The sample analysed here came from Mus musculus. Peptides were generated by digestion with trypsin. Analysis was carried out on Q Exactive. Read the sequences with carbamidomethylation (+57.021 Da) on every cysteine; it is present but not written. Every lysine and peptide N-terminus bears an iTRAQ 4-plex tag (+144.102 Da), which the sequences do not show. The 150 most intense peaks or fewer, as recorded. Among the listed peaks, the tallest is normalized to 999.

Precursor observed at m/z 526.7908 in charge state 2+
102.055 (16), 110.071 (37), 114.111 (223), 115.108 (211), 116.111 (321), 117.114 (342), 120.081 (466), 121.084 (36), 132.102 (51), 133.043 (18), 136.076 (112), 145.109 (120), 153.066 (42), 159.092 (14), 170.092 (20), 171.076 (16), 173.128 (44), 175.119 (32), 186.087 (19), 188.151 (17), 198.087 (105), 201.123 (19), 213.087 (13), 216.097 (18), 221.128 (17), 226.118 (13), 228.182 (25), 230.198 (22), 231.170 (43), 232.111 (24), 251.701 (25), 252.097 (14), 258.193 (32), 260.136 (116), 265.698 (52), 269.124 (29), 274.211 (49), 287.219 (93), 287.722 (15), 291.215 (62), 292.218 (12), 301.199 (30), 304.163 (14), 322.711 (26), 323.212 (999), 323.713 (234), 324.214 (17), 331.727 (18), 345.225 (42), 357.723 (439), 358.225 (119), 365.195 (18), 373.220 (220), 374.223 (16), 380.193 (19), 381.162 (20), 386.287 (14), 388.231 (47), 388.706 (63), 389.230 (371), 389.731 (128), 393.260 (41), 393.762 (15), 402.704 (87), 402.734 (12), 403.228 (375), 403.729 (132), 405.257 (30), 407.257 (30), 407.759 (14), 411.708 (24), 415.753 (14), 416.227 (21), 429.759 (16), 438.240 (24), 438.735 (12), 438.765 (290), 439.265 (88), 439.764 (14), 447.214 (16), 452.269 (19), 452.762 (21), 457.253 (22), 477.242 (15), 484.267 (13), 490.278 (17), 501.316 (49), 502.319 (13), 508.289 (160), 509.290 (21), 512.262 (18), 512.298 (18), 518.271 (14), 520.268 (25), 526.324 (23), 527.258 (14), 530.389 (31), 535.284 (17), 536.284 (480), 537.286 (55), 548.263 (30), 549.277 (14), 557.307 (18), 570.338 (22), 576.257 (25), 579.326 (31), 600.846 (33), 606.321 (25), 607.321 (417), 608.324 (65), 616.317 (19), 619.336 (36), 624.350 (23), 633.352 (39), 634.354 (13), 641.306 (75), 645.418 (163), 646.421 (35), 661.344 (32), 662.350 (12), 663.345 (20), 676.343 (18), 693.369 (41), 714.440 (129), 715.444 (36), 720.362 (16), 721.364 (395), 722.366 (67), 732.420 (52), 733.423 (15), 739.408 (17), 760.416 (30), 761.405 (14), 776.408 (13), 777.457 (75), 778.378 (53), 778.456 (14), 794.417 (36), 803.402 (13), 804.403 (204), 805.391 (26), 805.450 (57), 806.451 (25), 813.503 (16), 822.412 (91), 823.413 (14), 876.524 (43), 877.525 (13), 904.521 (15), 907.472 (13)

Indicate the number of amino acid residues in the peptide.
Residues: 8.

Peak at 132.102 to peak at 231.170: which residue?
The match is valine (V): gap 99.068, residue mass 99.068.

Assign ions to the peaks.
y1 +L at 132.10, y2 +V at 231.17, b1 +D at 260.14, b2 +L at 373.22, b3 +Y at 536.28, b4 +A at 607.32, b5 +N at 721.36, b6 +T at 822.41, b6-H2O at 804.40, b6-NH3 at 805.39, a2 at 345.23, a3 at 508.29, a4 at 579.33, a5 at 693.37, a6 at 794.42, immonium Y at 136.08, whole tag at 145.11, reporter ion at 114.11, reporter ion at 115.11, reporter ion at 116.11, reporter ion at 117.11, b2 M+1 at 374.22, a3 M+1 at 509.29, b3 M+1 at 537.29, b4 M+1 at 608.32, b5 M+1 at 722.37, b6 M+1 at 823.41

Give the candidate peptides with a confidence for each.
DLYANTVL (prob. 99%)

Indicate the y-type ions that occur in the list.
y1 and y2.

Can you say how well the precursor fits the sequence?
The theoretical m/z is 526.7909, which gives an error of -0.1 ppm.